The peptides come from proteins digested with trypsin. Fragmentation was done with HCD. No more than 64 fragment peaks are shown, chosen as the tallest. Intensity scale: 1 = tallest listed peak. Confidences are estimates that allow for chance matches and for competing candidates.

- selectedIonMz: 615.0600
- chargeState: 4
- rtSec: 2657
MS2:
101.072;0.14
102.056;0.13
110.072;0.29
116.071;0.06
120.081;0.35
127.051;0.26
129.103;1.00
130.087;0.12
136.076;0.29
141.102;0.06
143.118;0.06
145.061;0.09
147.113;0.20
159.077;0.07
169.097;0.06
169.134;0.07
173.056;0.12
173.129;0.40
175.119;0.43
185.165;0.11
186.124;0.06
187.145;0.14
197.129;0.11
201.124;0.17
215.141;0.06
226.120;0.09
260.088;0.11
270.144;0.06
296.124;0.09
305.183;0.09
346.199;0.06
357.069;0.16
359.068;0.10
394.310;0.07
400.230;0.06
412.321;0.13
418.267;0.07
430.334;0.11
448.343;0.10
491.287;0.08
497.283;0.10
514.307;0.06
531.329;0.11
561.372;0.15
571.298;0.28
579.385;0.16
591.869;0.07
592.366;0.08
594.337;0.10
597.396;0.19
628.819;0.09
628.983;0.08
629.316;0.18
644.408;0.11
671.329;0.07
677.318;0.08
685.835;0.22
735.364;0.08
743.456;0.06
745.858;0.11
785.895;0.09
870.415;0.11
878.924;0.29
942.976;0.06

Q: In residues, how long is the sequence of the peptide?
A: A total of 22 residues.

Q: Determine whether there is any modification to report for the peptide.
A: Yes, namely carbamidomethylation on C14.

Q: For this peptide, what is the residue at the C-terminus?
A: Arginine (R).

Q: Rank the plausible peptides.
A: GDSLSLKGETVNDC[Carbamidomethyl]HAEIISRR - high, 99%

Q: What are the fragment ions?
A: 175.119 is y1, 531.329 is y4, 491.287 is y8²⁺, 571.298 is y9²⁺, 628.819 is y10²⁺, 685.835 is y11²⁺, 735.364 is y12²⁺, 785.895 is y13²⁺, 878.924 is y15²⁺, 942.976 is y16²⁺, 628.983 is y16³⁺, 173.056 is b2, 260.088 is b3, 514.307 is y4-NH3, 677.318 is y11-NH3²⁺, 870.415 is b9-NH3, 145.061 is a2, 102.056 is immonium E, 110.072 is immonium H

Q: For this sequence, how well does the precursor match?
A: The expected m/z is 615.0592, making the error +1.3 ppm.

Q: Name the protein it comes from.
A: Double-stranded RNA-specific adenosine deaminase (ADAR, P55265), residues 896 to 917.

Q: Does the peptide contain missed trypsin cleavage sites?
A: 2 skipped, after K7 and R21.

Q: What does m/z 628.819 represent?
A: At m/z 628.819 the ion is y10²⁺, which denotes the last 10 residues (DCHAEIISRR), charge 2+.